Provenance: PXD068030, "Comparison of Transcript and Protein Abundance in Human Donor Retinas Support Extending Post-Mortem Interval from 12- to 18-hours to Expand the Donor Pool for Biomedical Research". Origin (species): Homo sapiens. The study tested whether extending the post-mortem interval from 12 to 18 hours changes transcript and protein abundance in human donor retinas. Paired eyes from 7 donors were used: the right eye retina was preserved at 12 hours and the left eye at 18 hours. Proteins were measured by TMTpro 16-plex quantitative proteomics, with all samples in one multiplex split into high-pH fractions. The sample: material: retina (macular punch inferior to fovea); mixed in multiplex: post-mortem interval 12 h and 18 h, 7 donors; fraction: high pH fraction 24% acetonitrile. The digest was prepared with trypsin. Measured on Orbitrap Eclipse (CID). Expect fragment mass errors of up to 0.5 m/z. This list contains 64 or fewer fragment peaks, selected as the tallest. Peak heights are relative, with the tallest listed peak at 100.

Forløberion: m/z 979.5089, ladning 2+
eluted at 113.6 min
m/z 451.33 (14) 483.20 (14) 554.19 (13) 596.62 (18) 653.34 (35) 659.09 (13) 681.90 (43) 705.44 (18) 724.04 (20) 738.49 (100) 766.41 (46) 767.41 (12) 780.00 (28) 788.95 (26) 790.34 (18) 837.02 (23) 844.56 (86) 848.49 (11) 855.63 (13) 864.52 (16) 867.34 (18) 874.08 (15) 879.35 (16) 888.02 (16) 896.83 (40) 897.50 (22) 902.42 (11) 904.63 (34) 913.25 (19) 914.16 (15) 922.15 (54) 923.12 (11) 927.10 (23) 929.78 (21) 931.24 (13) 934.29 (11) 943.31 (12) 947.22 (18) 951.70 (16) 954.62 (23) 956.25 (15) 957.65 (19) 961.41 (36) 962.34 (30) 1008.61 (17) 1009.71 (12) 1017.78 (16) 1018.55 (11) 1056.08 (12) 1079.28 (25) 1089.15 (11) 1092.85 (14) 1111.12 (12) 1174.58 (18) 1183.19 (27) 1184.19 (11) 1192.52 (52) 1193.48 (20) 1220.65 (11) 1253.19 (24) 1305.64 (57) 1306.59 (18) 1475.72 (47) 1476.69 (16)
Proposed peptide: [TMTpro]-EGTIGDMAILGITESF, probability 0.90
Modifications: a TMTpro tag on the N-terminus | Bond coverage: 6 of 15 | Specificity: one end was not made by the enzyme | Residues whose order the peaks leave open: E1-I4, G5-M7, G11-I12, T13-F16
Fragment ions: 483.20: y4, 653.34: y6, 766.41: y7, 879.35: y8, 705.44: b4, 1008.61: b7, 1079.28: b8, 1192.52: b9, 1305.64: b10, 1475.72: b12, 1174.58: b9-H2O, 767.41: y7+i, 1009.71: b7+i, 1193.48: b9+i, 1306.59: b10+i, 1476.69: b12+i